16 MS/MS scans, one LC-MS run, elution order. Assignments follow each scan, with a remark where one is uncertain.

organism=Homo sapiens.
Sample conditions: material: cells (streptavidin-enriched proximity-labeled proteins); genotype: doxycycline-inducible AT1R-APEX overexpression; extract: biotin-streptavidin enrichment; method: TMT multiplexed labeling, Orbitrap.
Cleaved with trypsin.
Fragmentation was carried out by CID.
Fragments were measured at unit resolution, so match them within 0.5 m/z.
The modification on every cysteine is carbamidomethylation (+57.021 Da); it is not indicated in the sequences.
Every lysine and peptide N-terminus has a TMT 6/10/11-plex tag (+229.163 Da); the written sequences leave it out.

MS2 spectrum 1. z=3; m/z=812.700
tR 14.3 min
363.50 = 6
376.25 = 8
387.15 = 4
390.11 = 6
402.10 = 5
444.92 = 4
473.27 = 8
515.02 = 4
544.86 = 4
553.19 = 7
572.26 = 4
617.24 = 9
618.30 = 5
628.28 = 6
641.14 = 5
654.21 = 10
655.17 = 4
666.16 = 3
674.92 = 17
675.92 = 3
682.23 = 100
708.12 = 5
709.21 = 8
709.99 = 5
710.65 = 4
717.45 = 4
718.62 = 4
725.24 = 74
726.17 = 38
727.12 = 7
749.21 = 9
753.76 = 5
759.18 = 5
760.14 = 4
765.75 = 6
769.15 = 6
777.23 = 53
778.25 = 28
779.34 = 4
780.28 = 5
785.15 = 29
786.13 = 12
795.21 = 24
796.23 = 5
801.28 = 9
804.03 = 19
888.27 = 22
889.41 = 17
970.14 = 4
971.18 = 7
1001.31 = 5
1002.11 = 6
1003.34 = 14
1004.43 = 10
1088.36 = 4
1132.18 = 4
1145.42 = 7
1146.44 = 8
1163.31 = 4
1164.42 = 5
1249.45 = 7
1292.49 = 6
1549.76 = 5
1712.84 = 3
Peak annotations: b2 402.10; b3 473.27; b5 617.24; b5 M+1 618.30; b11 2+ 674.92; y12 2+ 717.45; y6 725.24; y6 M+1 726.17; a6 749.21; b6-H2O 759.18; b13-H2O 2+ 765.75; b6 777.23; b6 M+1 778.25; y7 888.27; y8 1001.31; b8 1003.34; b8 M+1 1004.43; y9 1088.36; b9 1163.31
Suggested sequence: TAAGSCPECQGSLYPSNHDR
Match probability: 0.99
Cleavages seen: 10 of 19

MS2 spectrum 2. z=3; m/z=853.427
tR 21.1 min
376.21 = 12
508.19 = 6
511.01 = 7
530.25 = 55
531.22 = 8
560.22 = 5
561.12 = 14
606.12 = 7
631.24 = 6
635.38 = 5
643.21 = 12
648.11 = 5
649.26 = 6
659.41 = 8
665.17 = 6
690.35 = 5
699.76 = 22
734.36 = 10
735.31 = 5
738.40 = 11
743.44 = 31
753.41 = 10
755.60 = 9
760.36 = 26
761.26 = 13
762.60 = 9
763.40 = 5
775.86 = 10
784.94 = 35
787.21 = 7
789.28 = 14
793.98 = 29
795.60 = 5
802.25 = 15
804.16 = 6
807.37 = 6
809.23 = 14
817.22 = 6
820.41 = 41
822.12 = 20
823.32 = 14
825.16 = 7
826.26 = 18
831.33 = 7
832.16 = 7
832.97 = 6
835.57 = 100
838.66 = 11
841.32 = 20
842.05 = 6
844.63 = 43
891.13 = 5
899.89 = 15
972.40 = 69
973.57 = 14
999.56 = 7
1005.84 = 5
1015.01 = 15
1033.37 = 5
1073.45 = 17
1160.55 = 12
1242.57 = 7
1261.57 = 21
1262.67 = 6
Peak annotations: y1 376.21; y3 530.25; y3 M+1 531.22; b3 561.12; b4 648.11; y10 2+ 649.26; y4 659.41; b12 2+ 699.76; b13-H2O 2+ 734.36; b13 2+ 743.44; y5 760.36; b14-H2O 2+ 784.94; b14 2+ 793.98; y14 2+ 835.57; b16 2+ or y16 2+ 899.89; y7 972.40; y7 M+1 973.57; y18 2+ 999.56; b18-H2O 2+ 1005.84; b18 2+ 1015.01; b9 1033.37; y8 1073.45; y9 1160.55; b11 1261.57; b11 M+1 1262.67
Suggested sequence: SEDSIAGSGVEHSTPDTEPGK
Match probability: 0.99
Cleavages seen: 12 of 20

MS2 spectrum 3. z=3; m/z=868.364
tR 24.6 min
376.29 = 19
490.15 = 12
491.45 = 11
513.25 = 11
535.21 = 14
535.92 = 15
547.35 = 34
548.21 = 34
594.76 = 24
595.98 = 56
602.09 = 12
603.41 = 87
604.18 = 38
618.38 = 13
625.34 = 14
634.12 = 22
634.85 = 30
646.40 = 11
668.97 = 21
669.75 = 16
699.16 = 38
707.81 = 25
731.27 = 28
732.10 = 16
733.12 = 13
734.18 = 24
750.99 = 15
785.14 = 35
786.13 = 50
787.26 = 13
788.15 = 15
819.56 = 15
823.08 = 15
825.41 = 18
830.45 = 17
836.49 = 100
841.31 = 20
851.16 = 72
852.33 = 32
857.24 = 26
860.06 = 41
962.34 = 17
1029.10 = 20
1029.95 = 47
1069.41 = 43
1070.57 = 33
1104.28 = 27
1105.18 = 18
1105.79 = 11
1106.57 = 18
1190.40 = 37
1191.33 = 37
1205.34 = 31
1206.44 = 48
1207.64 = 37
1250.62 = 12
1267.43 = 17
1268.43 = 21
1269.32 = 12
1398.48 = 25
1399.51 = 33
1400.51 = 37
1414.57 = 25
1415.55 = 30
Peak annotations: y5 490.15; y6 547.35; b3 602.09; y11 2+ 603.41; y12 2+ 668.97; b4 731.27; b4 M+1 732.10; b5 788.15; y15 2+ 836.49; b6-H2O 857.24; b16 2+ 1029.10; b9 1104.28; b9 M+1 1105.18; y11 1205.34; b10 1267.43; b11 1398.48
Suggested sequence: EDQEGSGGDYMPM(ox)NNWGSGNGR
Match probability: 0.80
Lower-ranked matches: EDQEGSGGDYM(ox)PMNNWGSGNGR (0.10)
The peaks do not settle the modification site.

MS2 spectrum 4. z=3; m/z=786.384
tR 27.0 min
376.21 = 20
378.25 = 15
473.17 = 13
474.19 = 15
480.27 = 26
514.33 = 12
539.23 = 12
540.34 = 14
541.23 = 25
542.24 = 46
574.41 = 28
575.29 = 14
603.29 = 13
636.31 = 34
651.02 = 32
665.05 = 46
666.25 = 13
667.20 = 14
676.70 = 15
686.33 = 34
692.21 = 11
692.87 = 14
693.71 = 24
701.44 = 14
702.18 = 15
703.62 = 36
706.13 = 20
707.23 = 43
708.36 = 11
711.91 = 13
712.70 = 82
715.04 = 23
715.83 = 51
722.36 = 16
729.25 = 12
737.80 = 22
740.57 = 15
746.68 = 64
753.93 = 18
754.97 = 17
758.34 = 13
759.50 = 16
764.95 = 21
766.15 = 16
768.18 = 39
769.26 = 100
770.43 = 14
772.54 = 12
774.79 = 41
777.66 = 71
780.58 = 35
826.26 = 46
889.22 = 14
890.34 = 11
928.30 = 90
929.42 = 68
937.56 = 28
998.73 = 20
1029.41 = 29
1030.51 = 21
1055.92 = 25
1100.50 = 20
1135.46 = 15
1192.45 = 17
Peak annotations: y4 474.19; y5 603.29; b13 2+ 665.05; y6 702.18; y13 2+ or b14-H2O 2+ 706.13; b14 2+ 715.83; b7-NH3 729.25; precursor-H2O 3+ 780.58; y8 928.30; y8 M+1 929.42; y9 1029.41; y9 M+1 1030.51
Suggested sequence: NSGSGGGLSGMGHTPEVEEAVR
Match probability: 0.90
Cleavages seen: 5 of 21

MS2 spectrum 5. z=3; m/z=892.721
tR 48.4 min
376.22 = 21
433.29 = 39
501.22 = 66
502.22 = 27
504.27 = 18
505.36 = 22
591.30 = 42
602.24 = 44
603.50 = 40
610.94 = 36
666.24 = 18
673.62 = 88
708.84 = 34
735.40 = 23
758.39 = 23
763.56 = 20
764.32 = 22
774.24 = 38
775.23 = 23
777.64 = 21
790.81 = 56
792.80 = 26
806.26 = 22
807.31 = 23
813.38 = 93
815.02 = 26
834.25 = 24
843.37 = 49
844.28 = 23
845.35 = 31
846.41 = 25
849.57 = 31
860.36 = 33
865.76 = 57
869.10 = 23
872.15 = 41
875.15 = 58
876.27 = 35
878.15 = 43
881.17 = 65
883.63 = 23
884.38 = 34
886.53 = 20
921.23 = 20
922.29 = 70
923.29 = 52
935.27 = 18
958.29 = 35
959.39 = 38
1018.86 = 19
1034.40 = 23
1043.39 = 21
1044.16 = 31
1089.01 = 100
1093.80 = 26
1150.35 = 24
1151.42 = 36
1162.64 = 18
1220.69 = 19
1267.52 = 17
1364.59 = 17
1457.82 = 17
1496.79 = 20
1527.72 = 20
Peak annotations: b4 2+ 376.22; y4 501.22; y4 M+1 502.22; y5 602.24; b11 2+ 764.32; y7 774.24; y7 M+1 775.23; b12 2+ 792.80; y16 2+ or b14 2+ 878.15; y8 921.23; b6 922.29; b6 M+1 923.29; y17 2+ 935.27; y11 1150.35
Suggested sequence: YDENGNPWSAYGGDFGDTPNDR
Match probability: 0.90
Cleavages seen: 9 of 21

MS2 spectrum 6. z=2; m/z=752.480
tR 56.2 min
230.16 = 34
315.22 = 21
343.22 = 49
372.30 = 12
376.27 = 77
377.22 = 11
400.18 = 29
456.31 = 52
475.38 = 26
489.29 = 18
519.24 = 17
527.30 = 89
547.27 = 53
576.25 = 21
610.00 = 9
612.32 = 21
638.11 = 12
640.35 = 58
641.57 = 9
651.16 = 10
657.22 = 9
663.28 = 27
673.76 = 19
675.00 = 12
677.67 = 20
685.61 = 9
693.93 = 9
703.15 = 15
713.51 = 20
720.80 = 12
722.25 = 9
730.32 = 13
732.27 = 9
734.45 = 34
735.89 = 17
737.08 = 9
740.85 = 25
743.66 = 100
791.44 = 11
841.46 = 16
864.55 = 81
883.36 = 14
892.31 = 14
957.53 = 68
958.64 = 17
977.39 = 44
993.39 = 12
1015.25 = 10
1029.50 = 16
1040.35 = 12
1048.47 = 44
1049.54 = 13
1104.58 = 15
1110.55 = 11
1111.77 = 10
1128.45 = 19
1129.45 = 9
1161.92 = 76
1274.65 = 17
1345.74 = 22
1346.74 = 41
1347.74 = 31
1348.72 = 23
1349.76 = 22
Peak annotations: a1 315.22; b1 343.22; y1 376.27; y1 M+1 377.22; b2 456.31; y2 489.29; b3 527.30; y3 576.25; a4 612.32; b4 640.35; y4 663.28; precursor-H2O 2+ 743.66; b6 841.46; y6 864.55; y7 977.39; y8 1048.47; y8 M+1 1049.54; b9-H2O 1110.55; b9 1128.45; b9 M+1 1129.45; y9 1161.92
Suggested sequence: ILAINSSSLK
Match probability: 0.99
Cleavages seen: 8 of 9

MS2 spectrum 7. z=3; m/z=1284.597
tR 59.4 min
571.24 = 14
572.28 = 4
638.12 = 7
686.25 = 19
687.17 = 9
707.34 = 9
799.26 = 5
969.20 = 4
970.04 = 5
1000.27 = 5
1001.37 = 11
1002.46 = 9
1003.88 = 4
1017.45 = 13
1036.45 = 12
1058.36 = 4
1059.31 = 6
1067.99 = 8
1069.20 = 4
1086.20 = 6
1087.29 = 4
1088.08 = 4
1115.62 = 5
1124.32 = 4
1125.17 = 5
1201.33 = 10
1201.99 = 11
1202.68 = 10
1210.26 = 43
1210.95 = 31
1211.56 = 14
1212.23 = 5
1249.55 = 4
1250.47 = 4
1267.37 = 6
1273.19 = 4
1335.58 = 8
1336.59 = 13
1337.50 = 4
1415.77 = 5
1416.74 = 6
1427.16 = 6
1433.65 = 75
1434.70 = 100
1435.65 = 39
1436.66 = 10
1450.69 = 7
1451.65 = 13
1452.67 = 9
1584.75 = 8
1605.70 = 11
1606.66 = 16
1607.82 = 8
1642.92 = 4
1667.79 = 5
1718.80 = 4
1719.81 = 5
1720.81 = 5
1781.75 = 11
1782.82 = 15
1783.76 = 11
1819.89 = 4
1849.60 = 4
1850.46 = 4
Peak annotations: b3 571.24; b3 M+1 572.28; b4 686.25; b4 M+1 687.17; y4 707.34; y15-H2O 2+ 970.04; b17 2+ 1017.45; y17 2+ 1036.45; y20 2+ 1201.99; b21 2+ 1210.26; y8 1249.55; y8 M+1 1250.47; b10 1335.58; y9 1336.59; y9 M+1 1337.50; y10 1433.65; b11 1450.69; y12 1605.70; y13 1718.80; y13 M+1 1719.81; b14 1781.75; b14 M+1 1782.82; y14 1819.89
Suggested sequence: LLDDISNGYDDSEDGGHTLGDPSYSYETTEK
Match probability: 0.99
Cleavages seen: 12 of 30

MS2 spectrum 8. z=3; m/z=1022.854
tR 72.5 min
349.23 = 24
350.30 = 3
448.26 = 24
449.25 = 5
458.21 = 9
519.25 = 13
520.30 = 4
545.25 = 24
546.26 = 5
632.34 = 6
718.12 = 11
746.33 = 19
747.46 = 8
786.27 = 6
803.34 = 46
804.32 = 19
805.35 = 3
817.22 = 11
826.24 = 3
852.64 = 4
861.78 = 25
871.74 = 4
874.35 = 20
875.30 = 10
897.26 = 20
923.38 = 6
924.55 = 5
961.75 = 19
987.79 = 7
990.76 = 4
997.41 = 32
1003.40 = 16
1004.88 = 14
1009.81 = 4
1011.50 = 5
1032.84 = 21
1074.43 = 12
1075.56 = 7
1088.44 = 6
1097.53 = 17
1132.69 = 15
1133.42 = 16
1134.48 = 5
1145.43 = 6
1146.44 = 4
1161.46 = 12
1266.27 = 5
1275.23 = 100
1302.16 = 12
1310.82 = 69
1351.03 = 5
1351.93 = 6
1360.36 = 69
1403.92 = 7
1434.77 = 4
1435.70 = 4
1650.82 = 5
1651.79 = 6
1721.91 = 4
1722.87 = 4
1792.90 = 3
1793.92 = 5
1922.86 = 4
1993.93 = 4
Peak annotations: y3 349.23; y3 M+1 350.30; y4 448.26; y4 M+1 449.25; b2 458.21; y5 519.25; y5 M+1 520.30; b3 545.25; b3 M+1 546.26; y6 632.34; y7 746.33; y7 M+1 747.46; y8-NH3 786.27; y8 803.34; y8 M+1 804.32; y17 2+ or b14-H2O 2+ 817.22; b15 2+ 861.78; y9 874.35; y9 M+1 875.30; b16 2+ 897.26; b7 923.38; b17 2+ 961.75; b18 2+ 997.41; y10 1003.40; b19 2+ 1032.84; y11 1074.43; y11 M+1 1075.56; b20 2+ 1097.53; b21 2+ 1132.69; b9 1133.42; b9 M+1 1134.48; y12 1145.43; y12 M+1 1146.44; b22 2+ 1161.46; b12 1434.77; b12 M+1 1435.70; b14 1650.82; b14 M+1 1651.79; b15 1721.91; b15 M+1 1722.87; b16 1792.90
Suggested sequence: LDSPPPSPITEASEAAEAAEAGNLAVSSR
Match probability: 0.99
Cleavages seen: 18 of 28

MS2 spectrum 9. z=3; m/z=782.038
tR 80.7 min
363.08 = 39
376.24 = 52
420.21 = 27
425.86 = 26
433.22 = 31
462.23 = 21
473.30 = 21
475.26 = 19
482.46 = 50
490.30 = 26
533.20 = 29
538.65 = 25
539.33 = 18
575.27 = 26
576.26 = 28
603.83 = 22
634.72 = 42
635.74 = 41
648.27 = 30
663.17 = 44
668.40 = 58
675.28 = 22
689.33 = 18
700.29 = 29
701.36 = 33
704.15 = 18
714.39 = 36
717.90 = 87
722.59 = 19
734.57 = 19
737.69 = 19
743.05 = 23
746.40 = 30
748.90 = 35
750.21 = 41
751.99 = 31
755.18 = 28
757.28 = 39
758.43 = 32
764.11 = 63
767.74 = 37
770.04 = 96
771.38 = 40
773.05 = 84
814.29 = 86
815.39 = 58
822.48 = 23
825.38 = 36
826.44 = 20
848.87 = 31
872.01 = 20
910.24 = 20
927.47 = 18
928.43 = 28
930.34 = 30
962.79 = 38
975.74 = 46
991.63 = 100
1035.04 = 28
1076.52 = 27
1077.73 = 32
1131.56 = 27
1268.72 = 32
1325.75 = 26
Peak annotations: y3 363.08; y4 420.21; y5 533.20; b9 2+ 603.83; y11 2+ 634.72; y6 648.27; b10 2+ 668.40; b11 2+ 717.90; y13-H2O 2+ 734.57; b13 2+ 848.87; y8 910.24; b7 930.34; b15 2+ 962.79; b16 2+ 991.63; b17 2+ 1035.04; b18-H2O 2+ 1076.52; b8 1077.73
Suggested sequence: QAEETAAFEEVMMDIGSTR
Match probability: 0.90
Cleavages seen: 10 of 18

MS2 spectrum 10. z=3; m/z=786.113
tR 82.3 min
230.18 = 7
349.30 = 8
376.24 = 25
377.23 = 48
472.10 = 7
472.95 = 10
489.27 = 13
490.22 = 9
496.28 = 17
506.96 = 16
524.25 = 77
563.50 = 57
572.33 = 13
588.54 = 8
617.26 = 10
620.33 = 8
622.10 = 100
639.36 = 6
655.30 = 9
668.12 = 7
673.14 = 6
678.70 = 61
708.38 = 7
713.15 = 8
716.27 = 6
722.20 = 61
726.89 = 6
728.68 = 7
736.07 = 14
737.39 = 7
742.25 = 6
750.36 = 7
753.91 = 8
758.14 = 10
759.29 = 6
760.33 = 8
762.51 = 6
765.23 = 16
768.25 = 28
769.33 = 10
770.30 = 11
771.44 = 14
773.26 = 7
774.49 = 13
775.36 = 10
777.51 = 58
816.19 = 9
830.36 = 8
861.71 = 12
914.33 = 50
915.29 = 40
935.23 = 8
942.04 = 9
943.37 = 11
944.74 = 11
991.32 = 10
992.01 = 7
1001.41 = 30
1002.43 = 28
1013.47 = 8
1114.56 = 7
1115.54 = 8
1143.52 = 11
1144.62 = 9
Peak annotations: y3 376.24; y4 489.27; b8 2+ 572.33; y5 617.26; b9 2+ 622.10; b10 2+ 678.70; b11 2+ 722.20; b12 2+ 770.30; b5 830.36; y8 914.33; b6 943.37; b16 2+ 991.32; y9 1001.41; b7-NH3 1013.47; y10 1114.56; a8 1115.54; b8 1143.52; b8 M+1 1144.62
Suggested sequence: MNIQNISIVLSPTVQISNR
Match probability: 0.90
Cleavages seen: 10 of 18

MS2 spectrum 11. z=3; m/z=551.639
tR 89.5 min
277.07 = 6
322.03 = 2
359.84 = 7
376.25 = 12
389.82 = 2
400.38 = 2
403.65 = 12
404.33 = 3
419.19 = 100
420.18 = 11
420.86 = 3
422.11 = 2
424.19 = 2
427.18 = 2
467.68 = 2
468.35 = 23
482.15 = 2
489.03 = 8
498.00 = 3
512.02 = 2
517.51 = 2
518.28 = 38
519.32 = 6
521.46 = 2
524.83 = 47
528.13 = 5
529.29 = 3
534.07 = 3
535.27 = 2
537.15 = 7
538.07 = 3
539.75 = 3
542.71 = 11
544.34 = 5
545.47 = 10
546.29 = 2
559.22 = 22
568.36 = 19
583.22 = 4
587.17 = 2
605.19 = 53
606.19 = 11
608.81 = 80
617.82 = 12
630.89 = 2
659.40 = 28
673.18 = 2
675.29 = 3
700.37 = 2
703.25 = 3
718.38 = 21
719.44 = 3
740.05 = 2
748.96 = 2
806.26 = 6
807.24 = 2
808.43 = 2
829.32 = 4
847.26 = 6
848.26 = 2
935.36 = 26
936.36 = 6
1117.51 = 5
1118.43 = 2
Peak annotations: y2 322.03; y6 2+ 359.84; b5 2+ 403.65; y3 419.19; y3 M+1 420.18; b6 2+ 468.35; y4 518.28; y4 M+1 519.32; b7 2+ 524.83; b3 528.13; b3 M+1 529.29; precursor-H2O 3+ 545.47; b8-H2O 2+ 559.22; b8 2+ 568.36; y5-H2O 587.17; y5 605.19; y5 M+1 606.19; b9-H2O 2+ 608.81; b9 2+ 617.82; b4 659.40; y6 718.38; y6 M+1 719.44; b11 2+ 740.05; b5 806.26; b5 M+1 807.24; y7 847.26; y7 M+1 848.26; b6 935.36; b6 M+1 936.36; b8-H2O 1117.51; b8-H2O M+1 1118.43
Suggested sequence: IANMFELSVPFR
Match probability: 0.99
Cleavages seen: 9 of 11

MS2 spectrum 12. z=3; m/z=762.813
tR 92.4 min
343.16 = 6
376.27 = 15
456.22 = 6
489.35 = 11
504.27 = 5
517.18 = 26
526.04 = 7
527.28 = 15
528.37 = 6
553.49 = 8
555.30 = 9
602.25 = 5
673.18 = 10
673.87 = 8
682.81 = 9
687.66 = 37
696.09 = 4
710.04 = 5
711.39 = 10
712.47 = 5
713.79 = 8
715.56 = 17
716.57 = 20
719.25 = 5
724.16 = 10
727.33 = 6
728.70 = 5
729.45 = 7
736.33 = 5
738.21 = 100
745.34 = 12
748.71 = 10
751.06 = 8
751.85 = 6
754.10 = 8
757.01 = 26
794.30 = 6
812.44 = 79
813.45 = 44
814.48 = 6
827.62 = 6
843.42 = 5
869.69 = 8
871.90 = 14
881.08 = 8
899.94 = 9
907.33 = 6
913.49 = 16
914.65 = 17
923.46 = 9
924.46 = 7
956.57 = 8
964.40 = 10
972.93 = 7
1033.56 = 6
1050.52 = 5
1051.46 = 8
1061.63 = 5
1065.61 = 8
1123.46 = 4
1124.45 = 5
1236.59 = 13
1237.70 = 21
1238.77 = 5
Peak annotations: b1 343.16; y1 376.27; b2 456.22; y2 489.35; b3 527.28; b3 M+1 528.37; y13 3+ 555.30; y3 602.25; y10 2+ 682.81; b11 2+ 687.66; b5 711.39; b5 M+1 712.47; y4 715.56; b12 2+ 738.21; precursor-H2O 3+ 757.01; y5 812.44; y5 M+1 813.45; b15 2+ 899.94; y6 913.49; b7 923.46; b7 M+1 924.46; b16 2+ 956.57; y7-NH3 1033.56; y7 1050.52; b9 1123.46; b10 1236.59
Suggested sequence: ILAPSPDSLLHTPLIIK
Match probability: 0.99
Cleavages seen: 14 of 16

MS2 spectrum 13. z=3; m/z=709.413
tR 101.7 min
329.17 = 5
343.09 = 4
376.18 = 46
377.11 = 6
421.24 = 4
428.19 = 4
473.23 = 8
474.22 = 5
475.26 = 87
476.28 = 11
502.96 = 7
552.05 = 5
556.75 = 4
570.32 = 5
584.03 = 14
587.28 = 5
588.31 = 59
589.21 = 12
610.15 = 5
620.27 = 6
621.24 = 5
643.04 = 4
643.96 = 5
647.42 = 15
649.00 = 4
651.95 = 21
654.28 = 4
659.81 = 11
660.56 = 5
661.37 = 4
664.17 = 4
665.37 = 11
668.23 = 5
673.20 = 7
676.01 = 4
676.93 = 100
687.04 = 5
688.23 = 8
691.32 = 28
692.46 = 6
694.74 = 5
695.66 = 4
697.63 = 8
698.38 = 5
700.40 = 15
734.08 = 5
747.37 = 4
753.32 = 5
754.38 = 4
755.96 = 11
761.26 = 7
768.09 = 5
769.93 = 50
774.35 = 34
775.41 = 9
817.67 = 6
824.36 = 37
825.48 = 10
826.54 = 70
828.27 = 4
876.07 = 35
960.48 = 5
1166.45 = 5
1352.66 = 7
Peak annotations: b1 329.17; y1 376.18; y1 M+1 377.11; b2 428.19; y2 475.26; y2 M+1 476.28; y3-H2O 570.32; b9 2+ 584.03; y3 588.31; y3 M+1 589.21; y8 2+ 651.95; b10 2+ 676.93; b11 2+ 769.93; y4 774.35; y4 M+1 775.41; b6 824.36; b6 M+1 825.48; b12 2+ 826.54; b13 2+ 876.07; y5 960.48; b9 1166.45; b10 1352.66
Suggested sequence: VVGPELPMNWWIVK
Match probability: 0.99
Cleavages seen: 8 of 13

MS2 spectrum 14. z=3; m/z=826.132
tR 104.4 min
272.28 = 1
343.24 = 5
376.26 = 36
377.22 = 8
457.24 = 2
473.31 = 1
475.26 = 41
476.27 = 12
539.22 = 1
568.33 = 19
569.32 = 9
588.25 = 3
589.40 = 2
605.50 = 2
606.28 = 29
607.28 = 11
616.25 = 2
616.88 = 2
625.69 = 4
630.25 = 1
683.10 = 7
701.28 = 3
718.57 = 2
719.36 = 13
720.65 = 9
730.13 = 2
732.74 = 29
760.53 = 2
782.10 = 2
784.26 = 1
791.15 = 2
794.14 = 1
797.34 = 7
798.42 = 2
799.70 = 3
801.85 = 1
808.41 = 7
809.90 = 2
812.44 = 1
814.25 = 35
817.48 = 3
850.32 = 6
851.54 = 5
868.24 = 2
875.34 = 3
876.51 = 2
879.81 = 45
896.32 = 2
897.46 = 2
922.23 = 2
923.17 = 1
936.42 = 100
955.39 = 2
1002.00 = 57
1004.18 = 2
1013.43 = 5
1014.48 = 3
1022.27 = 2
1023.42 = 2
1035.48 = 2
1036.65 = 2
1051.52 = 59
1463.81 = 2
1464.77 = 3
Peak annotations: b1 343.24; y1 376.26; y1 M+1 377.22; y2 475.26; y2 M+1 476.27; b3 568.33; b3 M+1 569.32; y3-H2O 588.25; y3 606.28; y3 M+1 607.28; b9-H2O 2+ 616.25; b10 2+ 683.10; y4-H2O 701.28; y4 719.36; b11 2+ 732.74; b12 2+ 814.25; y5 850.32; b6 875.34; b6 M+1 876.51; b13 2+ 879.81; b14 2+ 936.42; y14 2+ 955.39; b15 2+ 1002.00; y6 1013.43; y6 M+1 1014.48; b16 2+ 1051.52; b11 1463.81
Suggested sequence: LPQPPICTIDVYMIMVK
Match probability: 0.99
Cleavages seen: 10 of 16

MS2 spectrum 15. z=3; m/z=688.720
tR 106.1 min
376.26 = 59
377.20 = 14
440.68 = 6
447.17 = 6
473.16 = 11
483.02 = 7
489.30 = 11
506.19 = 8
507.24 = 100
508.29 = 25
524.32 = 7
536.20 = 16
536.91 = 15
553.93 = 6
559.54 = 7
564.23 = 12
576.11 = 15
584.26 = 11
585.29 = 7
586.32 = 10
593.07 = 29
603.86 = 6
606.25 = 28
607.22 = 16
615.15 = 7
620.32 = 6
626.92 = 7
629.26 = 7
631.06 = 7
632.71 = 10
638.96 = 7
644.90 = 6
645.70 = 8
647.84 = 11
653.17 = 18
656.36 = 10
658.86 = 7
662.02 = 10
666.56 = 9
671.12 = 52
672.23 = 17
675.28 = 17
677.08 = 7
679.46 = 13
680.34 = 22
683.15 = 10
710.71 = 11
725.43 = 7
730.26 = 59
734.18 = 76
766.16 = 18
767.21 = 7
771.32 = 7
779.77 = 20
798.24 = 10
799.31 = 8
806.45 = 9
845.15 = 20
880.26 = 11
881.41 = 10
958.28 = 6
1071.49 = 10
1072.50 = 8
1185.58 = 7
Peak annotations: y1 376.26; y1 M+1 377.20; y5 2+ 440.68; y2 507.24; y2 M+1 508.29; b7 2+ 536.20; y7 2+ 553.93; b3 584.26; b8 2+ 593.07; y3 606.25; b10 2+ 730.26; y4 766.16; y4 M+1 767.21; b11 2+ 779.77; b12 2+ 845.15; y5 880.26; b6 958.28; b7 1071.49; b7 M+1 1072.50
Suggested sequence: IQIVCDILNCVMK
Match probability: 0.99
Cleavages seen: 8 of 12

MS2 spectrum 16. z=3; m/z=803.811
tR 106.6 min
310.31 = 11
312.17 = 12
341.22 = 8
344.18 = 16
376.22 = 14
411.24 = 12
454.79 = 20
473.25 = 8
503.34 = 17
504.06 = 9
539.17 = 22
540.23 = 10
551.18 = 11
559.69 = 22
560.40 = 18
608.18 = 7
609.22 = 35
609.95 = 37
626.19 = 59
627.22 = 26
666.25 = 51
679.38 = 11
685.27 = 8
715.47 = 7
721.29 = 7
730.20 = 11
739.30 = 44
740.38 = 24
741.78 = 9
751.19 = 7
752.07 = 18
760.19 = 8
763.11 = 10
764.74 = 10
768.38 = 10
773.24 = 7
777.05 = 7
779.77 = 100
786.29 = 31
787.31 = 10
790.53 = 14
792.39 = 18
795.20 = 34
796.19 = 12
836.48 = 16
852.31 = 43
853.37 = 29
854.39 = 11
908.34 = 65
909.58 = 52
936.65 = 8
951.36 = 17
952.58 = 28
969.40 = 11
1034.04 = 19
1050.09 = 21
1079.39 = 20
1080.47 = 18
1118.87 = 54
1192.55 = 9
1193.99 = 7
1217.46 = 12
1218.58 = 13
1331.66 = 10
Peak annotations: y2 312.17; b1 344.18; y3 411.24; b6 2+ 454.79; b7 2+ 503.34; y4 539.17; y5-H2O 608.18; b9 2+ 609.22; y5 626.19; y5 M+1 627.22; b10 2+ 666.25; y6 739.30; y6 M+1 740.38; y13 2+ 751.19; b12 2+ 779.77; b5 795.20; b5 M+1 796.19; y7 852.31; y7 M+1 853.37; b6 908.34; y16 2+ 936.65; y8 951.36; y18 2+ 1034.04; b17 2+ 1050.09; y9 1079.39; y9 M+1 1080.47; y10 1192.55; b9 1217.46
Suggested sequence: NPPEQLPIVLQVLLSQVHR
Match probability: 0.99
Cleavages seen: 14 of 18